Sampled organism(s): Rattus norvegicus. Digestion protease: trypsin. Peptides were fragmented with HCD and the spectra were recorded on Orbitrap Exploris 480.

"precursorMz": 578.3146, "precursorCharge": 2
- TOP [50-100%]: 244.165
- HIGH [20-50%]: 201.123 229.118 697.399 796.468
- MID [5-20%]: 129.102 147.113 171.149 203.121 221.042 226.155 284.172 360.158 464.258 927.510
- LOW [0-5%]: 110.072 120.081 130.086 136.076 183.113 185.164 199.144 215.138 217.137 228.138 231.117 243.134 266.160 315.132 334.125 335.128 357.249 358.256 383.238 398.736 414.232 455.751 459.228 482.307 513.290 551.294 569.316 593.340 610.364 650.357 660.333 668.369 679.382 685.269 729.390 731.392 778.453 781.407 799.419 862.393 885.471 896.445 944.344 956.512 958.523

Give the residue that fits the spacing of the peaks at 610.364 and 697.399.
Spacing 87.035 -> serine (S), residue mass 87.032.

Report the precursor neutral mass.
The m/z less the proton mass (1.00728), all multiplied by 2, is 1154.615 Da.

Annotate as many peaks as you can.
| m/z | ion |
|---|---|
| 147.113 | y1 +K |
| 284.172 | y2 +H |
| 383.238 | y3 +V |
| 482.307 | y4 +V |
| 610.364 | y5 +Q |
| 697.399 | y6 +S |
| 796.468 | y7 +V |
| 398.736 | y7++ |
| 927.510 | y8 +M |
| 464.258 | y8++ |
| 229.118 | b2 +DL |
| 360.158 | b3 +M |
| 459.228 | b4 +V |
| 129.102 | y1-H2O |
| 130.086 | y1-NH3 |
| 266.160 | y2-H2O |
| 593.340 | y5-NH3 |
| 679.382 | y6-H2O |
| 778.453 | y7-H2O |
| 201.123 | a2 |
| 171.149 | internal VV-CO |
| 199.144 | internal VV |
| 203.121 | internal MV-CO |
| 231.117 | internal MV |
| 414.232 | internal VSQV |
| 110.072 | immonium H |

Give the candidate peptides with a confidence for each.
DLMVSQVVHK (near certain, 99%)

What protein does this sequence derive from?
Serine protease inhibitor A3N (Serpina3n, P09006), residues 349 to 358 (other genes whose proteins hold it: 1).

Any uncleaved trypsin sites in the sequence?
None present.